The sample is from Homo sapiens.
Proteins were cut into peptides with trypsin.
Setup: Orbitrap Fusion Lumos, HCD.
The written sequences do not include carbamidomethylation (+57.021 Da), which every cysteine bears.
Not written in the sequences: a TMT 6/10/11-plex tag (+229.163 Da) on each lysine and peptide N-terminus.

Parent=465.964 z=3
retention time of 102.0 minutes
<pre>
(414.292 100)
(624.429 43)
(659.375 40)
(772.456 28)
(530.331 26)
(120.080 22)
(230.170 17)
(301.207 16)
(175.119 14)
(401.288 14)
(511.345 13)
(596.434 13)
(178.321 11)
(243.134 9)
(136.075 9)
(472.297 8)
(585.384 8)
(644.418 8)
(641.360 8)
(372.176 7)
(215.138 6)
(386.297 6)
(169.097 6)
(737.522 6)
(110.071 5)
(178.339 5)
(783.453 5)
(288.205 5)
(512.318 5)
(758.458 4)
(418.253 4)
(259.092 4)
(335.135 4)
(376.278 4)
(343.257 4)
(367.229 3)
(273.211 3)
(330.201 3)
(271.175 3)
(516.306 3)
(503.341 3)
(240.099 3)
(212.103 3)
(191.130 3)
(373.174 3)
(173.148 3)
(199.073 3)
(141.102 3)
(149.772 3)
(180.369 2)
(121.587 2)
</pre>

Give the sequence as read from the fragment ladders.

Given a precursor m/z of 465.964 and a charge of 3+, the neutral mass equals 1394.870 Da.

From a start of water plus a proton (19.018), the y ions read from the C-terminal end:
y1 175.119: +156.101 = R
y2 288.205: +113.086 = L/I
y3 401.288: +113.083 = L/I
y4 530.331: +129.043 = E
y5 659.375: +129.044 = E
y6 772.456: +113.081 = L/I
Subtract the last y ion from the whole peptide (MH+): 623.42 = residues left unassigned

b ladder, read from the N-terminal end, beginning with a proton (1.007):
b1 301.207: +300.200 = A with the terminal +229.16
b2 414.292: +113.085 = L/I
b3 511.345: +97.053 = P
b4 624.429: +113.084 = L/I
b5 737.522: +113.093 = L/I

The spectrum is assigned to ALPILEELLR, calculated mass 1394.870 Da. Note that the steps do not separate L from I.

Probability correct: 0.99
Ion assignments: 414.292 (b2) | 624.429 (b4) | 659.375 (y5) | 772.456 (y6) | 530.331 (y4) | 230.170 (tag ion) | 301.207 (b1) | 175.119 (y1) | 401.288 (y3) | 511.345 (b3) | 596.434 (a4) | 243.134 (int. LE) | 641.360 (y5-H2O) | 372.176 (int. LEE) | 215.138 (int. LE-CO) | 386.297 (a2) | 737.522 (b5) | 288.205 (y2) | 512.318 (y4-H2O) | 259.092 (int. EE) | 273.211 (a1) | 271.175 (y2-NH3)